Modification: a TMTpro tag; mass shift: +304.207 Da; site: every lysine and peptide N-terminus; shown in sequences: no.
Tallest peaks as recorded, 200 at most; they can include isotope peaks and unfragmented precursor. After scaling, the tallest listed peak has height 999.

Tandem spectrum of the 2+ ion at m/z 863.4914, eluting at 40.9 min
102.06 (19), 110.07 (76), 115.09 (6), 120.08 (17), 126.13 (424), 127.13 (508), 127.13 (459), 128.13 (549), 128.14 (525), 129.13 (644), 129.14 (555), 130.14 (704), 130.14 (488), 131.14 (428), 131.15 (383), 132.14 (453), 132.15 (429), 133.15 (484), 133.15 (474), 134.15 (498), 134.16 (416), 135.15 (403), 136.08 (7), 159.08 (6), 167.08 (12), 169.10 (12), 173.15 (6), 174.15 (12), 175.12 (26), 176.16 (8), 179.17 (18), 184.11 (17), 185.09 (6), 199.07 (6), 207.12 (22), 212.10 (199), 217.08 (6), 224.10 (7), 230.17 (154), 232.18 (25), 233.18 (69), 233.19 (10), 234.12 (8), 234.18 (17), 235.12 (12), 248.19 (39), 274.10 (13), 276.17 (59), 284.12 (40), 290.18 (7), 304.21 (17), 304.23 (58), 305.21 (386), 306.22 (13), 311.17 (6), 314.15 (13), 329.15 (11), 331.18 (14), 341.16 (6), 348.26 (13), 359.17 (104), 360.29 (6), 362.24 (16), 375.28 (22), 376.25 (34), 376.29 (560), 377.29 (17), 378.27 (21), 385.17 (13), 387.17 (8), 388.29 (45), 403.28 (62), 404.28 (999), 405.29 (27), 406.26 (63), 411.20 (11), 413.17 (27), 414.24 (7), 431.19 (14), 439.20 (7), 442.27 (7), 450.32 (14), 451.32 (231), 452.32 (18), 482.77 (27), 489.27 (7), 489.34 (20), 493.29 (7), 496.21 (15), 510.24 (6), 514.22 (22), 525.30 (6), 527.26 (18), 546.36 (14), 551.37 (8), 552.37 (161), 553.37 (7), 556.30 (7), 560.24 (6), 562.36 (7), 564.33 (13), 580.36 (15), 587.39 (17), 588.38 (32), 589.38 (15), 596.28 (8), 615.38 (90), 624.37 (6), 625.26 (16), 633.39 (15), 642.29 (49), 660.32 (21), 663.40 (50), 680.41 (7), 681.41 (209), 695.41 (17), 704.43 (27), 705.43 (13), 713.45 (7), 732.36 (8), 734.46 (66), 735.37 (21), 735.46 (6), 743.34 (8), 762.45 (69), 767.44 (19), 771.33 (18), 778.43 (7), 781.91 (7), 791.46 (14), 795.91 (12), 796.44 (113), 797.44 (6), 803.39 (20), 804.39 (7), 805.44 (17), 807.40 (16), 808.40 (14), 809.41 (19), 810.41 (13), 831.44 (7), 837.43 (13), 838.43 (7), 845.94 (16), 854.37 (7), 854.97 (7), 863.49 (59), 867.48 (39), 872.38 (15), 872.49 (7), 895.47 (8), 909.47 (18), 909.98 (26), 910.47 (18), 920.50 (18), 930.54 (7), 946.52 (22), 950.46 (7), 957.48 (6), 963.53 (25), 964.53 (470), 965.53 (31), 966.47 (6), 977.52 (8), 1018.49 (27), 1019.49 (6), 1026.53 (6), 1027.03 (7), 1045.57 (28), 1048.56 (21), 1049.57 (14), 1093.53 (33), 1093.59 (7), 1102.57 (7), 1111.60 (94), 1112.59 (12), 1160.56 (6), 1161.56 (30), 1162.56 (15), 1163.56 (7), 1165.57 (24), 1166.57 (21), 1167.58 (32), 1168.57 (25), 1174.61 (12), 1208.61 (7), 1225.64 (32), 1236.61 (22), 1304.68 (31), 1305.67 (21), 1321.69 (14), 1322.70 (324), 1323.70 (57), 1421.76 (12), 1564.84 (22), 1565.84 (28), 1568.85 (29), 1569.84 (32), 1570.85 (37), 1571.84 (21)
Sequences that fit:
1) VPNFPADETK - 99%
Elemental formula: C66[13C]14H126N14[15N]4O23
Backbone bonds with an ion: 9 of 9
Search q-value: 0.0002
Organism: Mus musculus
Observed mass: 1724.968 Da
Residues the ladder does not order: none
Interpreted peaks: 102.06 is imm E, 120.08 is imm F, 126.13 is tag reporter, 127.13 is tag reporter, 127.13 is tag reporter, 128.13 is tag reporter, 128.14 is tag reporter, 129.13 is tag reporter, 129.14 is tag reporter, 130.14 is tag reporter, 130.14 is tag reporter, 131.14 is tag reporter, 131.15 is tag reporter, 132.14 is tag reporter, 132.15 is tag reporter, 133.15 is tag reporter, 133.15 is tag reporter, 134.15 is tag reporter, 134.16 is tag reporter, 135.15 is tag reporter, 169.10 is int(PA), 184.11 is int(PN-CO), 212.10 is int(PN), 284.12 is int(PAD), 305.21 is cleaved tag, 306.22 is cleaved tag M+1, 359.17 is int(PNF), 376.29 is a(1)+, 377.29 is a(1)+ M+1, 404.28 is b(1)+, 405.29 is b(1)+ M+1, 413.17 is int(PADE), 431.19 is int(FPAD), 451.32 is y(1)+, 452.32 is y(1)+ M+1, 482.77 is y(6)++, 514.22 is int(PADET), 527.26 is int(PNFPA), 552.37 is y(2)+, 553.37 is y(2)+ M+1, 556.30 is y(7)++, 587.39 is a(3)+, 615.38 is b(3)+, 642.29 is int(PNFPAD), 663.40 is y(3)-H2O+, 681.41 is y(3)+, 734.46 is a(4)+, 735.46 is a(4)+ M+1, 762.45 is b(4)+, 778.43 is y(4)-H2O+, 796.44 is y(4)+, 797.44 is y(4)+ M+1, 854.97 is parent-NH3++, 863.49 is parent++, 867.48 is y(5)+, 930.54 is b(6)+, 946.52 is y(6)-H2O+, 964.53 is y(6)+, 965.53 is y(6)+ M+1, 1045.57 is b(7)+, 1093.59 is y(7)-H2O+, 1111.60 is y(7)+, 1112.59 is y(7)+ M+1, 1174.61 is b(8)+, 1208.61 is y(8)-NH3+, 1225.64 is y(8)+, 1304.68 is y(9)-H2O+, 1305.67 is y(9)-NH3+, 1322.70 is y(9)+, 1323.70 is y(9)+ M+1

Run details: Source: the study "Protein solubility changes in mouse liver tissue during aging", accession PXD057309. The sample was obtained from Mus musculus. The sample: run type: fraction series; material: liver; fraction: 40. Cleaved with trypsin. The instrument was Orbitrap Exploris 480, and the fragmentation method was HCD.